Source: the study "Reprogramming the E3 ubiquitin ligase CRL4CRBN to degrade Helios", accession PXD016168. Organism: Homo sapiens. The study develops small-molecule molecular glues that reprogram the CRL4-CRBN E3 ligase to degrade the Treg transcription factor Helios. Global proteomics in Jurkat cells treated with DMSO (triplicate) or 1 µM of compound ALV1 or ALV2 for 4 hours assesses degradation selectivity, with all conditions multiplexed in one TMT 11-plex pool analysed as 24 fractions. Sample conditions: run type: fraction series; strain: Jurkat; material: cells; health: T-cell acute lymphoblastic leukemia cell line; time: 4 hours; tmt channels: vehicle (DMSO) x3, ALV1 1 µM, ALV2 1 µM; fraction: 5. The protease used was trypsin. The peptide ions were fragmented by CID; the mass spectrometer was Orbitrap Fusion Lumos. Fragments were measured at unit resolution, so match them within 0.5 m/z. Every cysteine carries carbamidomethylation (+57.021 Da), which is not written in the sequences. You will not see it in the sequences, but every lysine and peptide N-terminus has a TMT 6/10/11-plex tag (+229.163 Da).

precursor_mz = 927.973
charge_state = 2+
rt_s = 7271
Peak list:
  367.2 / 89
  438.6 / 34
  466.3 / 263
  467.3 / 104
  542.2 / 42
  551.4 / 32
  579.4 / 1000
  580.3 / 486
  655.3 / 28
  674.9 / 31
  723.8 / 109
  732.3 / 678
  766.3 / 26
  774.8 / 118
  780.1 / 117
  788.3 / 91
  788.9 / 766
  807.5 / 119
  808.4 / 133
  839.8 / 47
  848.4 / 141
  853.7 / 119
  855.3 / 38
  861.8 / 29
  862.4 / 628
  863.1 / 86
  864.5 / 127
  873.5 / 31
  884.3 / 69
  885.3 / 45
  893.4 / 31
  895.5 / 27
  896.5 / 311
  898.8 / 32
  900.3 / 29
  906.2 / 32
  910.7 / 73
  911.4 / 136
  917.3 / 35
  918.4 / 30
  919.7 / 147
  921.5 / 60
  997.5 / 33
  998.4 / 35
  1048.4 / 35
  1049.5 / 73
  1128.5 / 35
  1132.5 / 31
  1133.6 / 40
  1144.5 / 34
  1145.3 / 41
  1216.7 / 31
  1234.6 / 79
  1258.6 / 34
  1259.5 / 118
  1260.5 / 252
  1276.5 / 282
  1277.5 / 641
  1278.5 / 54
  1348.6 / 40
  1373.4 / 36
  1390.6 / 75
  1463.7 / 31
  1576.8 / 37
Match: HVIPMNPNTNDLFN, probability 99%
Chemical formula: C79[13C]4H128N21[15N]O24S
Intensity explained: 58%
Cleavages seen: 9 of 13
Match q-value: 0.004
Protein match: Plastin-2 (LCP1, P13796)
Species: Homo sapiens
Precursor neutral mass: 1853.931 Da
Peptide ends: one end was not made by the enzyme
Peak identities:
- 1048.4: y9
- 1276.5: y11 +PM
- 367.2: b1 +H
- 466.3: b2 +V
- 579.4: b3 +I
- 807.5: b5 +PM
- 921.5: b6 +N
- 1132.5: b8 +PN
- 732.3: b11 2+ +TND
- 788.9: b12 2+ +L
- 862.4: b13 2+ +F
- 917.3: y8-NH3
- 1258.6: y11-H2O
- 1259.5: y11-NH3
- 1216.7: b9-NH3
- 551.4: a3
- 893.4: a6
- 919.7: p-NH3 2+
- 467.3: b2 iso1
- 580.3: b3 iso1